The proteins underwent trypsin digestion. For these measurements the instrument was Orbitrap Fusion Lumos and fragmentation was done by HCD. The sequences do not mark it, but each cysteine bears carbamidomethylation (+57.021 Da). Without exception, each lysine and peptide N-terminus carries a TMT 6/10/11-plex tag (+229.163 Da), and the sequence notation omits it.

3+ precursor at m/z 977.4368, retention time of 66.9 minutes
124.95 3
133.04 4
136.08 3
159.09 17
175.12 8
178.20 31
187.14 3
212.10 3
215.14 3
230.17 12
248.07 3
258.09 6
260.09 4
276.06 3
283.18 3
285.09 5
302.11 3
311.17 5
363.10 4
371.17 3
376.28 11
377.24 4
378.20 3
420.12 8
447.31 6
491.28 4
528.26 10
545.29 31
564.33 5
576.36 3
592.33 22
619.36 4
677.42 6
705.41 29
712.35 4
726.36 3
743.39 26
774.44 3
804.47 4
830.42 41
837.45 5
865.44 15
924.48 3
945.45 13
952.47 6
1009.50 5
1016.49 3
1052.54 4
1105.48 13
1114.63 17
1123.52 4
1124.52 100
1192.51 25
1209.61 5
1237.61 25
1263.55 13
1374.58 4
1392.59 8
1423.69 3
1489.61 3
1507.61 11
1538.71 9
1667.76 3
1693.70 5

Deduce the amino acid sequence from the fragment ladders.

The precursor ion (m/z 977.4368, charge 3+) has a neutral mass of 2929.289 Da.

y ions in order from the C-terminus, measured from water plus a proton (19.018):
y1 175.12: +156.10 = R
y? 545.29: +370.17 = an unread stretch
y? 743.39: +198.10 = a mass that would fit P + T
y? 830.42: +87.03 = S
y? 945.45: +115.03 = D
y? 1105.48: +160.03 = C(+57.02)
y? 1192.51: +87.03 = S
y? 1263.55: +71.04 = A
y? 1392.59: +129.04 = E
y? 1507.61: +115.02 = D
y? 1693.70: +186.09 = W
From the final y ion to the whole peptide (MH+): 1236.60 = an unread stretch

b-ion series, N-terminus onward, starting at 1.007 (a proton):
b1 377.24: +376.23 = F with the terminal +229.16
b? 491.28: +114.04 = perhaps N, or G + G
b? 592.33: +101.05 = T
b? 705.41: +113.08 = L/I
b? 865.44: +160.03 = C(+57.02)
b? 952.47: +87.03 = S
b? 1009.50: +57.03 = G
b? 1124.52: +115.02 = D
b? 1237.61: +113.09 = L/I
b? 1423.69: +186.08 = W
b? 1538.71: +115.02 = D
b? 1667.76: +129.05 = E

Combined: F<gap 114.04>TLCSGDLWDEASCDS<gap 198.10><gap 370.17>R. These steps give only the mass of each gap. Mass does not tell L from I, so L stands for either.

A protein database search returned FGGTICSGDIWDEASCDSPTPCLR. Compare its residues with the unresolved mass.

114.04 Da is GG, whose residues add up to 114.043.
198.10 Da is PT, whose residues add up to 198.100.
370.17 Da is PC(+57.02)L, whose residues add up to 370.167.
Peptide mass: 2929.288 Da (calculated).

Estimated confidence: firm, 99%
Marked peaks: y1+ +R = 175.12, y4+ +PCL = 545.29, y6+ +PT = 743.39, y7+ +S = 830.42, y8+ +D = 945.45, y9+ +C = 1105.48, y10+ +S = 1192.51, y11+ +A = 1263.55, y12+ +E = 1392.59, y13+ +D = 1507.61, y14+ +W = 1693.70, b1+ +F = 377.24, b3+ +GG = 491.28, b4+ +T = 592.33, b5+ +I = 705.41, b6+ +C = 865.44, b7+ +S = 952.47, b8+ +G = 1009.50, b9+ +D = 1124.52, b10+ +I = 1237.61, b11+ +W = 1423.69, b12+ +D = 1538.71, b13+ +E = 1667.76, y4-NH3+ = 528.26, y6-NH3+ = 726.36, y12-H2O+ = 1374.58, y13-H2O+ = 1489.61, a4+ = 564.33, a5+ = 677.42, a6+ = 837.45, a7+ = 924.48, a10+ = 1209.61, int. TI-CO = 187.14, int. TI = 215.14, int. CS = 248.07, int. PC = 258.09, int. SGD = 260.09, int. CD = 276.06, int. WD = 302.11, int. SCD = 363.10, int. PCL = 371.17, int. CSGD = 420.12, Imm-C(cam) = 133.04, Imm-W = 159.09, tag ion = 230.17